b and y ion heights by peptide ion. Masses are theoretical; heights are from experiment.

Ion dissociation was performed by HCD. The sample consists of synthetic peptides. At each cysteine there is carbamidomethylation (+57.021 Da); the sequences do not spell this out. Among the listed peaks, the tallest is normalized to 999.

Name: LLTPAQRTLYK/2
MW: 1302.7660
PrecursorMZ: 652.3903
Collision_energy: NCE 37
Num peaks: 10
147.1128 350 y1
227.1754 559 b2
310.1761 140 y2
328.2231 100 b3
488.7823 360 y8 2+
539.3062 50 y9 2+
808.4676 110 y6
879.5047 230 y7
976.5574 999 y8
1077.6051 320 y9

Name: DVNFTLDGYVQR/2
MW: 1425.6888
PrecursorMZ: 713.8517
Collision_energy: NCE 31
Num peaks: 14
175.1190 280 y1
215.1026 340 b2
303.1775 110 y2
329.1456 519 b3
402.2459 70 y3
476.2140 90 b4
565.3093 50 y4
577.2617 50 b5
622.3307 819 y5
737.3577 699 y6
850.4418 819 y7
951.4894 999 y8
1098.5579 390 y9
1212.6007 220 y10

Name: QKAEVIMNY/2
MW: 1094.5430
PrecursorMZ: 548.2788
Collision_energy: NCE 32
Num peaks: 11
182.0812 999 y1
229.1239 50 b4 2+
257.1608 60 b2
296.1241 999 y2
328.1979 140 b3
427.1646 230 y3
457.2405 150 b4
556.3090 490 b5
669.3930 579 b6
800.4335 310 b7
914.4764 140 b8

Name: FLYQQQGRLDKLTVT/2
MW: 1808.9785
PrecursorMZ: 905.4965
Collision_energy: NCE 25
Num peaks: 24
219.1339 20 y2
261.1598 130 b2
424.2231 50 b3
433.2657 30 y4
552.2817 50 b4
561.3607 50 y5
625.3198 40 b10 2+
676.3876 40 y6
680.3402 50 b5
689.3673 170 b11 2+
693.8886 40 y12 2+
745.9094 599 b12 2+
775.4203 190 y13 2+
796.4332 599 b13 2+
808.3988 50 b6
831.9623 220 y14 2+
845.9674 999 b14 2+
1002.5942 70 y9
1021.5214 60 b8
1130.6528 70 y10
1134.6055 80 b9
1249.6324 200 b10
1258.7114 50 y11
1377.7274 80 b11

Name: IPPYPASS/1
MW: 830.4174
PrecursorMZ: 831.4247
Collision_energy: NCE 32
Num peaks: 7
211.1441 140 b2
308.1969 100 b3
361.1718 290 y4
471.2602 150 b4
524.2351 40 y5
621.2878 100 y6
718.3406 999 y7

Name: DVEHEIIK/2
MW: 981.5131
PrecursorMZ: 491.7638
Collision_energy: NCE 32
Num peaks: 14
147.1128 934 y1
215.1026 478 b2
260.1969 304 y2
320.1949 217 y5 2+
373.2809 174 y3
384.7162 174 y6 2+
434.2504 195 y7 2+
481.2041 195 b4
502.3235 261 y4
610.2467 999 b5
639.3824 630 y5
723.3308 934 b6
768.4250 999 y6
836.4149 217 b7

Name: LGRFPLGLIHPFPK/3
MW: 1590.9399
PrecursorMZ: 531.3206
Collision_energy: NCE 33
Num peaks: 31
147.1128 410 y1
171.1128 70 b2
237.6448 50 b4 2+
244.1656 999 y2
286.1712 420 b5 2+
313.1765 290 y5 2+
327.2139 90 b3
369.7185 90 y6 2+
371.2239 120 b7 2+
391.2340 190 y3
427.7660 140 b8 2+
454.7713 60 y8 2+
474.2823 240 b4
484.3080 50 b9 2+
488.2867 809 y4
552.8375 460 b10 2+
571.3351 70 b5
601.3638 140 b11 2+
625.3456 300 y5
633.3739 60 y11 2+
674.8981 450 b12 2+
684.4191 100 b6
738.4297 240 y6
739.9352 110 y13 2+
741.4406 559 b7
851.5138 50 y7
854.5247 579 b8
908.5353 270 y8
967.6088 589 b9
1021.6193 40 y9
1104.6676 80 b10

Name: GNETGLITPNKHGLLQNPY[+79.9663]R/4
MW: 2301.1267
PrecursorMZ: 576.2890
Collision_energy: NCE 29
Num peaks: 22
172.0717 360 b2
175.1190 70 y1
258.1043 460 y3 2+
301.1143 150 b3
315.1258 40 y4 2+
418.1486 40 y2
506.2522 280 y12 3+
515.2014 789 y3
539.9348 230 y13 3+
615.3242 40 y15 3+
629.0024 110 b18 3+
629.2443 420 y4
634.3313 679 y16 3+
668.0139 400 y17 3+
711.0280 210 y18 3+
757.3029 70 y5
758.8746 999 y12 2+
809.3985 619 y13 2+
865.9406 350 y14 2+
870.3870 130 y6
950.9933 140 y16 2+
1040.4924 60 y8

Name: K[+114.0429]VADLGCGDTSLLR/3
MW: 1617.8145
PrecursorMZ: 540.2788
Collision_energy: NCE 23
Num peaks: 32
175.1190 70 y1
288.2030 90 y2
295.1870 80 y5 2+
321.1845 40 b5 2+
342.2136 110 b2
349.6952 180 b6 2+
352.7005 20 y6 2+
381.2112 20 y7 2+
401.2871 150 y3
429.7105 170 b7 2+
458.2213 50 b8 2+
461.2266 420 y8 2+
488.3191 410 y4
489.7373 100 y9 2+
515.7347 160 b9 2+
528.2776 250 b4
546.2793 50 y10 2+
566.2586 190 b10 2+
589.3668 509 y5
603.7928 20 y11 2+
609.7746 20 b11 2+
639.3113 70 y12 2+
641.3617 310 b5
666.3167 10 b12 2+
698.3832 679 b6
704.3937 300 y6
761.4152 999 y7
858.4138 150 b7
915.4353 40 b8
921.4459 120 y8
978.4673 50 y9
1030.4623 50 b9